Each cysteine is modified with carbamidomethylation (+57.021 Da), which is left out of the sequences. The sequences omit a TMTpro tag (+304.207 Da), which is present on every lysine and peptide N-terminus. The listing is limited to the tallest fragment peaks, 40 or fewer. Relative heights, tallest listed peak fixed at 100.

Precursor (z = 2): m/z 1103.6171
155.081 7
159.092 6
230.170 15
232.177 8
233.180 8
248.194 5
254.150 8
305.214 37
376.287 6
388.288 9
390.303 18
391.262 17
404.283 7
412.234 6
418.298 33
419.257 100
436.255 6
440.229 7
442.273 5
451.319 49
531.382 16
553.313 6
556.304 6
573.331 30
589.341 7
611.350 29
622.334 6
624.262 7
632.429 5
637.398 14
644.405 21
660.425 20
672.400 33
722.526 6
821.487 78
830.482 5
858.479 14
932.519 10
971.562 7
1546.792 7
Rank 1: NPGVWLNTAQPLCK
How sure: 0.99
Runners-up: none
Molecular formula: C87[13C]14H162N22[15N]4O26S
Precursor mass error: -1.3 ppm
Precursor neutral mass: 2205.220 Da
Residues the ladder does not order: P2-G3, N7-Q10, P11-L12
Matched peaks:
y1	451.319
y2	611.350
y4	821.487
b1	419.257
b3	573.331
b4	672.400
b5	858.479
b6	971.562
y5-NH3	932.519
b3-NH3	556.304
a1	391.262
a4	644.405
a5	830.482
int(PG)	155.081
int(PGV)	254.150
int(PGVW)	440.229
int(PGVWL)	553.313
imm. W	159.092
intact tag	305.214

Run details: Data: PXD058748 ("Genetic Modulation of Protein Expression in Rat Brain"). The sample analysed here came from Rattus norvegicus. Conditions of this sample: material: whole brain. Peptides were generated by digestion with trypsin. The measurements used Orbitrap Fusion as the mass spectrometer and HCD for fragmentation.